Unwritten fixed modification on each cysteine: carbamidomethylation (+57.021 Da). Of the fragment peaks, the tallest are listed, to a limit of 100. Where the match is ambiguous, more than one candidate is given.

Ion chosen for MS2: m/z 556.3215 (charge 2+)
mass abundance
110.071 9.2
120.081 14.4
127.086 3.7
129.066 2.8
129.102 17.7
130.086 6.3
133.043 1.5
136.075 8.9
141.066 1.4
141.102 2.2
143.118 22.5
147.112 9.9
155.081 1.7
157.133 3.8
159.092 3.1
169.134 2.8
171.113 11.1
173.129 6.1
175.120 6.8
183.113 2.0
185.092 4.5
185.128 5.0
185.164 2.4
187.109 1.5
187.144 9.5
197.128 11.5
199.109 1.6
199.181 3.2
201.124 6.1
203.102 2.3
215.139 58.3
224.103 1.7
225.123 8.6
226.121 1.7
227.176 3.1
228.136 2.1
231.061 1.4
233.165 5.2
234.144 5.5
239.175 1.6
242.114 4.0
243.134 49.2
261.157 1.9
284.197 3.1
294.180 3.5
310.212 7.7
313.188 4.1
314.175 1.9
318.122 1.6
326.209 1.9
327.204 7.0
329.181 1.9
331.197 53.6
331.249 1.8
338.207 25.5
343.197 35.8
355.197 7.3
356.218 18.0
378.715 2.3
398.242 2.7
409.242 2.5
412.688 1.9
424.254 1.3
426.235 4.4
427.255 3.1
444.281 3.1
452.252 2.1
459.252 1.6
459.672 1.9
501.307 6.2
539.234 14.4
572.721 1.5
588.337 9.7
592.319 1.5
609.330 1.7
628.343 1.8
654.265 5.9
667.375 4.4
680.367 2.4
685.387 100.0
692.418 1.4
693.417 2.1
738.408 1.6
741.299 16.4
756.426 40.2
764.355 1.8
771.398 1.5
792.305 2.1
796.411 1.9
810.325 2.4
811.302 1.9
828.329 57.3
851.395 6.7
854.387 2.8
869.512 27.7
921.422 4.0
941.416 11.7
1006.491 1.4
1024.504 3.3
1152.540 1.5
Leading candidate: ELLAPSGLPSK
P(correct): 99%
Modifications: none | Calculated monoisotopic mass: 1110.6285 Da | Mass error: -0.0 ppm | Bond coverage: 9 of 10 | Taxon: Mus musculus | Neutral mass: 1110.628 Da
Peak annotations: 129.102 y1-H2O, 130.086 y1-NH3, 147.112 y1, 157.133 internal LA-CO, 185.092 internal PS, 185.128 internal LA, 199.181 internal LL-CO, 215.139 a2, 224.103 internal PSG-H2O, 225.123 b2-H2O, 227.176 internal LL, 234.144 y2, 242.114 internal PSG, 243.134 b2, 313.188 y3-H2O, 314.175 y3-NH3, 331.197 y3, 338.207 b3-H2O, 343.197 y7++, 355.197 internal PSGL, 356.218 b3, 378.715 y8++, 409.242 b4-H2O, 427.255 b4, 444.281 y4, 452.252 internal PSGLP, 501.307 y5, 588.337 y6, 667.375 y7-H2O, 685.387 y7, 738.408 y8-H2O, 756.426 y8, 869.512 y9
Another precursor seems to contribute: GLISSDGFCR (2+, m/z 556.26): 171.113 b2, 175.120 y1, 284.197 b3, 654.265 y5, 741.299 y6, 828.329 y7, 941.416 y8

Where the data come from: The study covers Homo sapiens and Mus musculus. Sample details: strain: C57BL/6; material: cerebellum; genotype: Sacs knockout; extract: whole tissue lysate (8 M urea); method: Orbitrap Exploris 480. The proteins underwent trypsin digestion. Fragmentation by HCD.